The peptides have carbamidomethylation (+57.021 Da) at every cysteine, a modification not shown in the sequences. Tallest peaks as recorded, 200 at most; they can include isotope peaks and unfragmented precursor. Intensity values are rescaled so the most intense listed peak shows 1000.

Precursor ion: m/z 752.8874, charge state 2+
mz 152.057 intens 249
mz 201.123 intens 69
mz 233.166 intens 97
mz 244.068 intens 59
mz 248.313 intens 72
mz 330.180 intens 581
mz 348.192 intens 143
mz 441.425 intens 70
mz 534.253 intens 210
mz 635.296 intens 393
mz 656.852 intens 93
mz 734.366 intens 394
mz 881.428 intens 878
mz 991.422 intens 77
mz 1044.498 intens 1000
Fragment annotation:
534.253: y(5)
635.296: y(6) +T
734.366: y(7) +V
881.428: y(8) +F
1044.498: y(9) +Y
201.123: b(2) +LS
348.192: b(3) +F
330.180: b(3)-18
Rank 1: LSFLYFVTGNTDK 99%
Modified residues: none
Precursor error: -0.5 ppm
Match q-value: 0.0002
Protein match: Coatomer subunit alpha (copa-1, Q9N4H7)
Precursor neutral mass: 1503.760 Da
Residues the ladder does not order: L1-S2, G9-K13

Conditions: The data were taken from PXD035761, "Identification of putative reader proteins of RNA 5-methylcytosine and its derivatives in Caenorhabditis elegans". The sample was obtained from Caenorhabditis elegans. Conditions of this sample: material: whole worm lysate, RNA bait pulldown; time: gravid adult; medium: NGM plates with E. coli HB101. enzyme=trypsin. Spectrometer: Q Exactive. Where isotope peaks gave a fragment's charge, it was converted to its singly charged m/z.